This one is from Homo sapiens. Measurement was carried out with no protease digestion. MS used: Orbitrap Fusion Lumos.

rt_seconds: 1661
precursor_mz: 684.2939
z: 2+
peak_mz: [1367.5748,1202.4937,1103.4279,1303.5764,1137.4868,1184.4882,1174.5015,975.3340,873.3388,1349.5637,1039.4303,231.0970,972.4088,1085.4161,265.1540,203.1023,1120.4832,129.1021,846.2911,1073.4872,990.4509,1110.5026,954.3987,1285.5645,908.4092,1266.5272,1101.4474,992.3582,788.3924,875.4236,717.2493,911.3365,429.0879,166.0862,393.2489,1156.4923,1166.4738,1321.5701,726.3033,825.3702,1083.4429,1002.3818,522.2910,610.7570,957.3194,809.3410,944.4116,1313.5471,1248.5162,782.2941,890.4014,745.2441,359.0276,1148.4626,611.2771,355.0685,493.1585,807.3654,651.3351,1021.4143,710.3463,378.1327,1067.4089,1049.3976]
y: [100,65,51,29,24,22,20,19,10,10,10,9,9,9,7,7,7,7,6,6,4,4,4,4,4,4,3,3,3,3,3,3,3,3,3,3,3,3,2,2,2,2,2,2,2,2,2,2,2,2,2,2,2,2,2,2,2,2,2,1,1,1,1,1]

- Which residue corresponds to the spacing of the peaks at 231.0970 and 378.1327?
  Here the gap is 147.0357, a match for methionine (M) with oxidation with its residue mass of 147.0354.

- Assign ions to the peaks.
  - y1+ +F, 166.09
- y2+ +V, 265.15
- y3+ +K, 393.25
- y4+ +E, 522.29
- y5+ +E, 651.34
- y6+ +H, 788.39
- y7+ +S, 875.42
- y8+ +D, 990.45
- y9+ +M[Oxidation], 1137.49
- y10+ +E, 1266.53
- b2+ +TE, 231.10
- b3+ +M[Oxidation], 378.13
- b4+ +D, 493.16
- b6+ +SH, 717.25
- b7+ +E, 846.29
- b8+ +E, 975.33
- b9+ +K, 1103.43
- b10+ +V, 1202.49
- y9-CH4SO+, 1073.49
- y10-H2O+, 1248.52
- b7-CH4SO+, 782.29
- b8-CH4SO+, 911.34
- b8-H2O+, 957.32
- b9-CH4SO+, 1039.43
- b9-H2O+, 1085.42
- b10-H2O+, 1184.49
- a2+, 203.10
- a10+, 1174.50
- p+, 1367.57

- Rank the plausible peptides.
  TEM[Oxidation]DSHEEKVF (confidence 0.99)